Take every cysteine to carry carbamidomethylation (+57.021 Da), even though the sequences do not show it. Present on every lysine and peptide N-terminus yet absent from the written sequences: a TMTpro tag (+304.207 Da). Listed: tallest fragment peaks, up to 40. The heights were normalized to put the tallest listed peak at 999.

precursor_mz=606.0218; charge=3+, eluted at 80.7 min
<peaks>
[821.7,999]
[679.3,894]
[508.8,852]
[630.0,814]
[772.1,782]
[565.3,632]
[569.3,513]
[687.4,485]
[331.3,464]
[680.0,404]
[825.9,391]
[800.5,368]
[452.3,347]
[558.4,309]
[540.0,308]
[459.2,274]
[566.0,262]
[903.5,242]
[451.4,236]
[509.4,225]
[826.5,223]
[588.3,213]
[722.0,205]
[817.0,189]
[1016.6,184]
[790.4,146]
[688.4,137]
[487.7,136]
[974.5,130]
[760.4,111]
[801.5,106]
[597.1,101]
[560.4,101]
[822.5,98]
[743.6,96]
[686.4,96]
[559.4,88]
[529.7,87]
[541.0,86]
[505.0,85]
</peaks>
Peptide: LGEGELLLEVQGVR - 0.99
Modifications: only the fixed ones
Formula: C74[13C]7H139N19[15N]2O25
Calculated mass: 1815.0427 Da
Precursor mass error: +0.5 ppm
Explained intensity: 64%
Backbone bonds with an ion: 9 of 13
Protein: Membrane-associated guanylate kinase, WW and PDZ domain-containing protein 1 (MAGI1, Q96QZ7)
Location: 64-77
Organism: Homo sapiens
Measured neutral mass: 1815.044 Da
Order taken from the database: L1-E5
Peak identities: 331.3 = y3; 459.2 = y4; 505.0 = y9-H2O^2+; 508.8 = b7^2+; 558.4 = y5; 559.4 = y5 iso1; 565.3 = b8^2+; 630.0 = b9^2+; 679.3 = b10^2+; 687.4 = y6; 688.4 = y6 iso1; 743.6 = b11^2+; 772.1 = b12^2+; 790.4 = b5; 800.5 = y7; 801.5 = y7 iso1; 821.7 = b13^2+; 903.5 = b6; 1016.6 = b7

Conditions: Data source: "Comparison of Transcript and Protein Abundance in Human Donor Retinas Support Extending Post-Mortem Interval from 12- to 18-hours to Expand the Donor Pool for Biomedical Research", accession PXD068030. The sample material stems from Homo sapiens. Experimental condition: material: retina (macular punch inferior to fovea); mixed in multiplex: post-mortem interval 12 h and 18 h, 7 donors; fraction: high pH fraction 22% acetonitrile. Digested with trypsin. MS/MS on Orbitrap Eclipse, fragmentation by CID. MS2 resolution: low (0.5 m/z tolerance).